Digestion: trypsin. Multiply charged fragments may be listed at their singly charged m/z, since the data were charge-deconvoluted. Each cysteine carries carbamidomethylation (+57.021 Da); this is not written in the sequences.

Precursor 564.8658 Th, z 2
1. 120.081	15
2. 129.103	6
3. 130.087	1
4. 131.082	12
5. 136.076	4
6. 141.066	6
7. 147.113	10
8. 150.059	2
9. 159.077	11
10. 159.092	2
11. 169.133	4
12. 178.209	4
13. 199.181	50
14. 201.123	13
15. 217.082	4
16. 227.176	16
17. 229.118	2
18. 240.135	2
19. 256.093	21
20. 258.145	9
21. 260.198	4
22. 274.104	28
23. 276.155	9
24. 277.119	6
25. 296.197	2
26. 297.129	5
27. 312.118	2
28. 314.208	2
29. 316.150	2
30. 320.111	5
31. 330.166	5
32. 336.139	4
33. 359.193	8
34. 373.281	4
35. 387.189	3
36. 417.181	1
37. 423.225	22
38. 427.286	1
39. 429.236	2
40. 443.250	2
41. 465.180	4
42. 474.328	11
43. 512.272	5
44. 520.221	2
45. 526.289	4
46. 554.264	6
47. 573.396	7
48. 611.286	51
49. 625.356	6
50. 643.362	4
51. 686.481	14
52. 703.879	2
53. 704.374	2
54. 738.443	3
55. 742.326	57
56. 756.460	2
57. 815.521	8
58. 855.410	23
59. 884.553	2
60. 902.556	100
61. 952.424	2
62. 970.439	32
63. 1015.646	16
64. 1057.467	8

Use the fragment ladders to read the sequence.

The precursor's neutral mass is 1127.717 Da, given m/z 564.8658 and charge 2+.

y ladder, read from the C-terminal end, beginning with water plus a proton (19.018):
y1 147.113: +128.095 = K
y2 260.198: +113.085 = L/I
y3 373.281: +113.083 = L/I
y4 474.328: +101.047 = T
y5 573.396: +99.068 = V
y6 686.481: +113.085 = L/I
y7 815.521: +129.040 = E
y8 902.556: +87.035 = S
y9 1015.646: +113.090 = L/I
Step from the last y ion to MH+: 113.08 = L/I

Take a proton (1.007) as the start and read the b series from the N-terminus:
b2 227.176: +226.169 = a gap consistent with L/I + L/I
b3 314.208: +87.032 = S
b4 443.250: +129.042 = E

The matched peptide is LLSELVTLLK, calculated mass 1127.717 Da. The steps do not tell L from I, so the letters chosen there are not shown by the ladders.

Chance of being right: 99%
Fragment annotation: y1 147.11; y2 260.20; y3 373.28; y4 474.33; y5 573.40; y6 686.48; y7 815.52; y8 902.56; y9 1015.65; b2 227.18; b3 314.21; b4 443.25; y1-H2O 129.10; y1-NH3 130.09; y8-H2O 884.55; b3-H2O 296.20; b7-H2O 738.44; a2 199.18; int(LSE) 330.17; int(SELV) 429.24